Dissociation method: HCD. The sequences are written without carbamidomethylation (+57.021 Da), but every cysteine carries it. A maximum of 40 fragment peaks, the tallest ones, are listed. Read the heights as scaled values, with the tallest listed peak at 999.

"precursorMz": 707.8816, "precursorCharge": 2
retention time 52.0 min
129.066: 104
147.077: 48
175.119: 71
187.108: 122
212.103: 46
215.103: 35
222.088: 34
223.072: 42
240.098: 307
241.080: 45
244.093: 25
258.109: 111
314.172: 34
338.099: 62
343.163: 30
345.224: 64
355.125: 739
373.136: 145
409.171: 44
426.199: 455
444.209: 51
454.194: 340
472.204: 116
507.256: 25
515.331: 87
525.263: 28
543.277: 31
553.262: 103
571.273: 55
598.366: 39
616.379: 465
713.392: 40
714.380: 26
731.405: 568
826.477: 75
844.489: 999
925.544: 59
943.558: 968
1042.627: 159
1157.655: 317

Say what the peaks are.
y1+	175.119
DV-CO internal	187.108
DV internal	215.103
b2-H2O+	240.098
b2-NH3+	241.080
QD internal	244.093
b2+	258.109
DVV internal	314.172
QDV internal	343.163
y3+	345.224
b3-H2O+	355.125
b3+	373.136
a4+	444.209
b4-H2O+	454.194
b4+	472.204
y5+	515.331
a5+	543.277
b5-H2O+	553.262
b5+	571.273
y6-H2O+	598.366
y6+	616.379
y7-H2O+	713.392
y7-NH3+	714.380
y7+	731.405
y8-H2O+	826.477
y8+	844.489
y9-H2O+	925.544
y9+	943.558
y10+	1042.627
y11+	1157.655

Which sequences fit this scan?
EQDVVIDTGLGLR [99%]

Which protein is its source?
Acyl-coenzyme A thioesterase MBLAC2 (MBLAC2, Q68D91), residues 39 to 51.

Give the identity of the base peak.
The m/z 844.489 peak is y8+, meaning the last 8 residues (IDTGLGLR), charge 1+.

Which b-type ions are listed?
b2, b3, b4 and b5.